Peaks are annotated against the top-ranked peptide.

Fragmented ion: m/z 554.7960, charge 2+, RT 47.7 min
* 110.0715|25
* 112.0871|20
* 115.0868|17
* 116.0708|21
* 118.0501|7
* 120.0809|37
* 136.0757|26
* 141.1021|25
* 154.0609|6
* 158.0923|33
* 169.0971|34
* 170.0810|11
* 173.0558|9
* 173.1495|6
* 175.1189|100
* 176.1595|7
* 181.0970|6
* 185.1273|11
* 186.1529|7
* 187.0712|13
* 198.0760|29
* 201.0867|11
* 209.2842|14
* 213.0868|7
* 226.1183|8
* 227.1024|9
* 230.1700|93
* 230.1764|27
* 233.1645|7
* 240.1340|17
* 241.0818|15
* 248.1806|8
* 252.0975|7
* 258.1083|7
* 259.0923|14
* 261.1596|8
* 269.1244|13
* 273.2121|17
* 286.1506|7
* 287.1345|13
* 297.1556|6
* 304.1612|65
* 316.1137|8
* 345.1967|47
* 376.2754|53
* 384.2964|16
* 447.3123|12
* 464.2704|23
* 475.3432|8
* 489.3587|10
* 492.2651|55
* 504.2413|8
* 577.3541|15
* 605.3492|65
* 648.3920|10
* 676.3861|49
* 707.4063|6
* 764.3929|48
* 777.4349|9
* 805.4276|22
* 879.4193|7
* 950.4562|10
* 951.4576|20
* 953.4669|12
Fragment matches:
- 175.1189: y1+
- 304.1612: y2+
- 504.2413: y4+
- 764.3929: y6+
- 345.1967: b1+
- 492.2651: b2+
- 605.3492: b3+
- 676.3861: b4+
- 805.4276: b5+
- 158.0923: y1-NH3+
- 286.1506: y2-H2O+
- 287.1345: y2-NH3+
- 464.2704: a2+
- 577.3541: a3+
- 648.3920: a4+
- 777.4349: a5+
- 185.1273: int. LA
- 201.0867: int. AE
- 233.1645: int. FL-CO
- 241.0818: int. EE-H2O
- 259.0923: int. EE
- 261.1596: int. FL
- 112.0871: imm R-NH3
- 120.0809: imm F
- 230.1700: intact tag
Putative peptide: [+229.1629]-DFLAEER
Posterior probability: 0.99
Molecular formula: C46[13C]4H78N11[15N]O16
Precursor mass error: +1.0 ppm
Share of listed intensity explained: 59%
Cleavages seen: 6 of 6
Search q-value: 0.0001
Protein match: Phosphatidate phosphatase LPIN3 (LPIN3, Q9BQK8)
Protein positions: 535-541
Species: Homo sapiens
Measured neutral mass: 1107.577 Da
Order taken from the database: none

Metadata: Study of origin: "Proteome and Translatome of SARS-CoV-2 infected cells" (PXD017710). Organism: Homo sapiens. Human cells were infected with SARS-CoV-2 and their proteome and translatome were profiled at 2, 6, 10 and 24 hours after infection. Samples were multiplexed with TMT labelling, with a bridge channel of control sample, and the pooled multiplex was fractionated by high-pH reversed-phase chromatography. Recorded for this sample: run type: fraction series; material: cells; fraction: 1. The digest was prepared with trypsin. Recorded with HCD fragmentation (instrument: Q Exactive HF).